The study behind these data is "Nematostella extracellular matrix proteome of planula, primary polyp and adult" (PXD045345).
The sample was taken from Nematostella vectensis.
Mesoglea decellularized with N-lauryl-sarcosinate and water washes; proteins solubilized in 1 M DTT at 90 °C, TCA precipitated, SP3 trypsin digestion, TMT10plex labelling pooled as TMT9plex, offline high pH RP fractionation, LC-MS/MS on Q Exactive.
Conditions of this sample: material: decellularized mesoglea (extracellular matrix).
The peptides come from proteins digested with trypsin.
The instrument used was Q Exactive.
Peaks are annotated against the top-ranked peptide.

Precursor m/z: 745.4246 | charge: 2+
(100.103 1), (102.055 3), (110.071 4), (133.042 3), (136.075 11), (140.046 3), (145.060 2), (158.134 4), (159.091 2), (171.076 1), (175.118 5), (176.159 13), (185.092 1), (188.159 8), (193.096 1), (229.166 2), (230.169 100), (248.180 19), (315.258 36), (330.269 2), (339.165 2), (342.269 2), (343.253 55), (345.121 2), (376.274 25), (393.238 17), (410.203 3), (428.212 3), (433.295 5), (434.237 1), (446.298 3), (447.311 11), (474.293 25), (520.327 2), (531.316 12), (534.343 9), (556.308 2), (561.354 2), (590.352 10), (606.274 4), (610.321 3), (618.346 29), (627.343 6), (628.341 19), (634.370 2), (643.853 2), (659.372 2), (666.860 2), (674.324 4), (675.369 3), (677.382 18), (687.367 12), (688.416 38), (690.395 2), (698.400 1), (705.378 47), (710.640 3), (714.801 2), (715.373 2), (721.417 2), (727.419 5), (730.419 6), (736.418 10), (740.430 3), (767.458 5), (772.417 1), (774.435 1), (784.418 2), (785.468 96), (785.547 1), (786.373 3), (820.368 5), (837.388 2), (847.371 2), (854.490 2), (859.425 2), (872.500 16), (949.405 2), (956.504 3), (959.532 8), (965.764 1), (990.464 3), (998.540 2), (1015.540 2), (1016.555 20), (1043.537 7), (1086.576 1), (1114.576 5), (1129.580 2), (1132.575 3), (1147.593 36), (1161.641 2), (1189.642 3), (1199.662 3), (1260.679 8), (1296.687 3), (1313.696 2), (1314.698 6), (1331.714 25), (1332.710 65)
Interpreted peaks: GS internal at 145.060 | SP internal at 185.092 | tag ion at 230.169 | a1+ at 315.258 | SPPG internal at 339.165 | b1+ at 343.253 | y1+ at 376.274 | y6++ at 393.238 | PPGSA internal at 410.203 | a2+ at 446.298 | y2+ at 447.311 | b2+ at 474.293 | b3+ at 531.316 | y3+ at 534.343 | a4+ at 590.352 | b4+ at 618.346 | a5+ at 677.382 | b5-H2O+ at 687.367 | y5+ at 688.416 | b5+ at 705.378 | parent-H2O++ at 736.418 | y6-H2O+ at 767.458 | b6-H2O+ at 784.418 | y6+ at 785.468 | y7-H2O+ at 854.490 | y7+ at 872.500 | b8+ at 956.504 | y8+ at 959.532 | y9-H2O+ at 998.540 | a9+ at 1015.540 | y9+ at 1016.555 | b9+ at 1043.537 | a10+ at 1086.576 | b10+ at 1114.576 | y10-H2O+ at 1129.580 | y10+ at 1147.593
Shortlist:
  [TMT6plex]-IMGSSPPGSAK[TMT6plex] | confident, 99%
Modifications: a TMT 6/10/11-plex tag on the N-terminus and a TMT 6/10/11-plex tag on K11; Molecular formula: C59[13C]8H114N14[15N]2O19S; Calculated mass: 1488.8376 Da; Error: -2.0 ppm; Explained intensity: 68%; Backbone bonds with an ion: 9 of 10; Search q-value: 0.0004; Protein's organism: Nematostella vectensis; Precursor neutral mass: 1488.835 Da